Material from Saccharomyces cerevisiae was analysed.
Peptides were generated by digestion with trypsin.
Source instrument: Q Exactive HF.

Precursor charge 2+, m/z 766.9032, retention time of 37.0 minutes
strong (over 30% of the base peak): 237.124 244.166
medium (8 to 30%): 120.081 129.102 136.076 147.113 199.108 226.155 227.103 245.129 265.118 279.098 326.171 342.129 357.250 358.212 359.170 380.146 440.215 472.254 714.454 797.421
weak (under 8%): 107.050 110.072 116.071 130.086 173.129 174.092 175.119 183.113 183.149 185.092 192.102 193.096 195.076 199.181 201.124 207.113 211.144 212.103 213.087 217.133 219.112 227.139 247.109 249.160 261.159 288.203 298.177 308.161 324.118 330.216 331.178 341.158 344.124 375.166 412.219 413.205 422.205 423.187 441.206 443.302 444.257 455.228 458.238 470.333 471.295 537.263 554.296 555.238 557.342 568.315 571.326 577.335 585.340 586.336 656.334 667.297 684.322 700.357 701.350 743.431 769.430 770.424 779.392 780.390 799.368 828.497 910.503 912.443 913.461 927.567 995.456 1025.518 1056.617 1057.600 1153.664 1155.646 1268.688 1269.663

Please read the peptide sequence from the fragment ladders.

The precursor appears at m/z 766.9032 with charge 2+; its neutral mass is 1531.792 Da.

y series, C-terminal residue first, counted from water plus a proton (19.018):
y1 147.113: +128.095 = K
y2 244.166: +97.053 = P
y3 357.250: +113.084 = L/I
y4 470.333: +113.083 = L/I
y6 714.454: +244.121 = a gap consistent with F + P, or L/I + M
y7 828.497: +114.043 = N
y8 927.567: +99.070 = V
y9 1056.617: +129.050 = E
y10 1153.664: +97.047 = P
y11 1268.688: +115.024 = D
Final y -> MH+: 264.11 = a gap consistent with T + Y

Starting from a proton (1.007), the b series reads from the N-terminus:
b2 265.118: +264.111 = a gap consistent with T + Y
b3 380.146: +115.028 = D

Sequence with mass gaps: [264.111]DPEVN[244.121]LLPK. Any L could be I.

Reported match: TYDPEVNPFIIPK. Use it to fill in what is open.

- TY: calculated 264.111, observed 264.111
- PF: calculated 244.121, observed 244.121
Total: 1531.792 Da calculated, 1531.792 Da from the precursor.

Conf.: 99%
Fragment annotation:
147.113 → y1
244.166 → y2
357.250 → y3
470.333 → y4
714.454 → y6
828.497 → y7
927.567 → y8
1056.617 → y9
1153.664 → y10
577.335 → y10^2+
1268.688 → y11
265.118 → b2
380.146 → b3
129.102 → y1-H2O
130.086 → y1-NH3
226.155 → y2-H2O
227.139 → y2-NH3
247.109 → b2-H2O
237.124 → a2
183.149 → internal-IP-CO
185.092 → internal-DP-CO
199.108 → internal-PE-CO
211.144 → internal-IP
212.103 → internal-NP
213.087 → internal-DP
217.133 → internal-PF-CO
227.103 → internal-PE
245.129 → internal-PF
261.159 → internal-FI
279.098 → internal-YD
308.161 → internal-PEV-H2O
324.118 → internal-DPE-H2O
326.171 → internal-PEV
342.129 → internal-DPE
358.212 → internal-PFI
359.170 → internal-NPF
440.215 → internal-PEVN
458.238 → internal-VNPF
471.295 → internal-PFII
472.254 → internal-NPFI
537.263 → internal-PEVNP
120.081 → imm(F)
136.076 → imm(Y)